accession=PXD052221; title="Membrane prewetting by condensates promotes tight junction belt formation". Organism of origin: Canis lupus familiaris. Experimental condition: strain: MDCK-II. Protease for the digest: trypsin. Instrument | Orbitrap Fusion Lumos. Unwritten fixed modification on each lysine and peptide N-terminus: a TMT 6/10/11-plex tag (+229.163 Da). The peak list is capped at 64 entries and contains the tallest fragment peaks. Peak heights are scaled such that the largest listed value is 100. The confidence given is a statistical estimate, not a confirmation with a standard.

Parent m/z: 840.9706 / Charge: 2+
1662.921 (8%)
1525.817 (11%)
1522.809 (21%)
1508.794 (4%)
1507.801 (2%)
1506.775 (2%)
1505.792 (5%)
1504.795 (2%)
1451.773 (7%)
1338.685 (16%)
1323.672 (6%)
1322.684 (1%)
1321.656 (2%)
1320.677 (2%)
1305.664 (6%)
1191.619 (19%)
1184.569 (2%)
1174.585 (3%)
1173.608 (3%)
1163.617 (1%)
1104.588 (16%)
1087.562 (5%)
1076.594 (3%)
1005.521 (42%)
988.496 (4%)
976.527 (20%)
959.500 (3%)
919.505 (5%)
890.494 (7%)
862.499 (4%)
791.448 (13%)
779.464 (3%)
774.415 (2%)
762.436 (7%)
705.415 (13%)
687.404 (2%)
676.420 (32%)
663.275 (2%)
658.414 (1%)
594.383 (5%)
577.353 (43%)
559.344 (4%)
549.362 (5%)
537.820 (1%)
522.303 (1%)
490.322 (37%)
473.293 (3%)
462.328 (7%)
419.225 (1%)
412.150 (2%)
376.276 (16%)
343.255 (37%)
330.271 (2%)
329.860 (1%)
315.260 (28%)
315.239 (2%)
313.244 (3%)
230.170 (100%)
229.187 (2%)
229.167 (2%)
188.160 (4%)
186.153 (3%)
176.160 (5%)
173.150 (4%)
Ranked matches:
- LFSQGQDVSNK - 0.99
Modifications: only the fixed ones
Chemical formula: C68[13C]8H123N17[15N]2O23
Precursor error: +1.1 ppm
Intensity explained: 81%
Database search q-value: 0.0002
Residues the ladder does not order: none
Peaks accounted for:
376.276,y1
676.420,y4
791.448,y5
919.505,y6
976.527,y7
1338.685,y10
343.255,b1
490.322,b2
577.353,b3
705.415,b4
762.436,b5
890.494,b6
1005.521,b7
1104.588,b8
1191.619,b9
1305.664,b10
473.293,y2-NH3
658.414,y4-H2O
774.415,y5-NH3
959.500,y7-NH3
1320.677,y10-H2O
1321.656,y10-NH3
559.344,b3-H2O
687.404,b4-H2O
988.496,b7-NH3
1087.562,b8-NH3
1173.608,b9-H2O
1174.585,b9-NH3
315.260,a1
462.328,a2
549.362,a3
862.499,a6
1076.594,a8
230.170,cleaved tag